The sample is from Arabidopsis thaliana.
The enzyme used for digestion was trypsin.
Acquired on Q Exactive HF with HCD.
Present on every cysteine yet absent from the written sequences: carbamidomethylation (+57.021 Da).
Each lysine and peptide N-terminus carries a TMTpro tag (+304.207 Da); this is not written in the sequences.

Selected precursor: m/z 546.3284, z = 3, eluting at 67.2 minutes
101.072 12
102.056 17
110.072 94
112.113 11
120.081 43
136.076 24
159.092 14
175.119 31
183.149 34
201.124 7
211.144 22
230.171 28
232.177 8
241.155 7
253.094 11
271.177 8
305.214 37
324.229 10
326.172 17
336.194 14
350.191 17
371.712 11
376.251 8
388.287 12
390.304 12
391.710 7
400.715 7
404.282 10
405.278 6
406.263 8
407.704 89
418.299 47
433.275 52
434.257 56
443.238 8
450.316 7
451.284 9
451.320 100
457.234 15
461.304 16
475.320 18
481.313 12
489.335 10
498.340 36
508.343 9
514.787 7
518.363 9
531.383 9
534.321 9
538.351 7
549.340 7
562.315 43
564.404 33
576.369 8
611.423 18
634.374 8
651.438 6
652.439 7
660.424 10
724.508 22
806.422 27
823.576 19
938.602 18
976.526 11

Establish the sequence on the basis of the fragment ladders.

With m/z 546.3284 and charge 3+, the precursor has a neutral mass of 1635.963 Da.

We read the y series from the C-terminus, starting from water plus a proton (19.018):
y1 175.119: +156.101 = R
y(n) 498.340: +323.221 = a stretch that the mass alone does not identify
y(n) 611.423: +113.083 = L/I
y(n) 724.508: +113.085 = L/I
y(n) 823.576: +99.068 = V
y(n) 938.602: +115.026 = D
Last y ion to whole peptide (MH+): 698.37 = a stretch that the mass alone does not identify

b ladder from the N-terminus, baseline proton = 1.007:
b1 434.257: +433.250 = E with the terminal +304.21
b2 562.315: +128.058 = Q

Given the precursor mass, the b ion at 562.315 and the y ion at 938.602 break bonds that are 137.06 apart: H

That gives EQHDVLL[323.221 Da]R; these steps do not settle the rest. L stands for leucine or isoleucine, which have the same mass.

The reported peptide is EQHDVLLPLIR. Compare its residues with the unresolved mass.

PLI accounts for the 323.221 gap (calc. 323.221).
Its calculated mass is 1635.963 Da, and the precursor gives 1635.963.

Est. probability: 99%
Marked peaks: 110.072: imm(H), 407.704: b4^2+, 434.257: b1, 562.315: b2, 305.214: cleaved tag, 498.340: y4, 175.119: y1, 724.508: y6, 823.576: y7, 938.602: y8, 611.423: y5, 350.191: b3^2+, 102.056: imm(E), 457.234: b5^2+, 481.313: y4-NH3, 101.072: imm(Q), 324.229: int. LLP, 534.321: a2, 406.263: a1, 271.177: y2-NH3